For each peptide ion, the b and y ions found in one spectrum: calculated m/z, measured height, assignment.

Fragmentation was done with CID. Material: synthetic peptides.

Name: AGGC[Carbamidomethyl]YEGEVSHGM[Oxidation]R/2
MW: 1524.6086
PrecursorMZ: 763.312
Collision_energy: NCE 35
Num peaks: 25
322.154 57 y2
346.118 58 b4
379.176 289 y3
416.193 26 y7++
509.181 135 b5
509.225 135 y9++
516.235 332 y4
590.756 69 y10++
603.267 999 y5
638.224 370 b6
670.772 188 y11++
695.245 30 b7
699.282 635 y12++
702.335 509 y6
727.793 176 y13++
824.288 503 b8
831.378 133 y7
888.399 945 y8
923.356 279 b9
1010.388 138 b10
1017.442 376 y9
1147.447 314 b11
1180.505 184 y10
1204.469 59 b12
1351.504 125 b13

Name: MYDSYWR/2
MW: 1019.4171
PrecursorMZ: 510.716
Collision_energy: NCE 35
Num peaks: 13
175.119 21 y1
295.111 223 b2
306.150 3 y4++
361.198 69 y2
410.138 103 b3
445.196 15 y6++
497.170 44 b4
524.262 68 y3
611.294 173 y4
660.233 22 b5
726.321 999 y5
846.313 17 b6
889.384 276 y6

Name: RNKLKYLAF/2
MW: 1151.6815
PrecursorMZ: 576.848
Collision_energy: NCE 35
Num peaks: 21
166.086 11 y1
237.123 41 y2
271.151 4 b2
320.716 28 b5++
321.186 6 y5++
350.207 12 y3
399.246 16 b3
402.248 29 b6++
458.790 353 b7++
494.309 999 b8++
498.797 27 y8++
512.330 44 b4
513.271 31 y4
640.425 126 b5
641.366 49 y5
754.450 5 y6
803.489 59 b6
882.545 6 y7
916.573 44 b7
987.610 4 b8
996.588 9 y8

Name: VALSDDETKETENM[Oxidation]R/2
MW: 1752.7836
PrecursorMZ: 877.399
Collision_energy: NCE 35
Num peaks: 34
284.197 54 b3
322.154 54 y2
371.229 66 b4
436.197 320 y3
462.216 34 y7++
486.256 176 b5
512.740 87 y8++
565.240 221 y4
577.261 24 y9++
595.283 15 b11++
601.283 326 b6
666.288 786 y5
692.288 143 y11++
716.826 32 b13++
730.325 113 b7
735.804 446 y12++
792.346 999 y13++
795.330 972 y6
827.865 885 y14++
831.373 142 b8
923.425 667 y7
959.468 268 b9
1024.473 850 y8
1088.511 520 b10
1153.515 680 y9
1189.558 186 b11
1268.542 403 y10
1318.601 497 b12
1383.569 159 y11
1432.644 77 b13
1470.601 289 y12
1579.679 90 b14
1583.685 52 y13
1654.722 52 y14